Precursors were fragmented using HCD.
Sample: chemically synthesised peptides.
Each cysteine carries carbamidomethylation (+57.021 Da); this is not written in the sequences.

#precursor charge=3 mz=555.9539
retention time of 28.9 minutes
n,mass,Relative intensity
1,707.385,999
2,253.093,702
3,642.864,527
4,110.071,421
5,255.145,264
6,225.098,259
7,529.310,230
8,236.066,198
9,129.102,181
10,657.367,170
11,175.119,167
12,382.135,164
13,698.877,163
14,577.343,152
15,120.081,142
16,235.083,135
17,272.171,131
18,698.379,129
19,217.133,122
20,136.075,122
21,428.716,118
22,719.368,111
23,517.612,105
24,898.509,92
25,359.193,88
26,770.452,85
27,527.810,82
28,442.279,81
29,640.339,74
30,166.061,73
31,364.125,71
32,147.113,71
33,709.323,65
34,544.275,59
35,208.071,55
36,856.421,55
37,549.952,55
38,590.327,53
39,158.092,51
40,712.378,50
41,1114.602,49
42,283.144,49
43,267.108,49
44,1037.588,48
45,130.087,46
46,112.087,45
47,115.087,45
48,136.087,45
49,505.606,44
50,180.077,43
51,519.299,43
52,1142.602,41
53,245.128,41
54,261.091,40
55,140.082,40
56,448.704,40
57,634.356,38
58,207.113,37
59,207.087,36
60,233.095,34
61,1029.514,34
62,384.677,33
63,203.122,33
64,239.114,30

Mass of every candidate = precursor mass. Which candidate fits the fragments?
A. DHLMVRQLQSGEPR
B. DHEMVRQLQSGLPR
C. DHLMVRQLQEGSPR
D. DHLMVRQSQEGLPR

Option B. For the b and y ions, the match counts are 4 for A, 15 for B, 4 for C and 5 for D.

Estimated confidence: 0.99
Peak annotations:
ion	m/z
y1	175.119
y2	272.171
y4	442.279
y5	529.310
y6	657.367
y7	770.452
y8	898.509
y9^2	527.810
y10^2	577.343
y11^2	642.864
y12^2	707.385
y13^3	517.612
b2	253.093
b3	382.135
b6^2	384.677
b7^2	448.704
y1-NH3	158.092
y2-NH3	255.145
y6-NH3	640.339
y9-NH3	1037.588
y9-NH3^2	519.299
y11-NH3^2	634.356
y12-H2O^2	698.379
y12-NH3^2	698.877
b2-H2O	235.083
b3-H2O	364.125
a2	225.098
precursor-H2O^3	549.952
int(EM-CO)	233.095
int(HE-CO)	239.114
int(EM)	261.091
int(HE)	267.108
Imm-H	110.071
Imm-R-NH3	112.087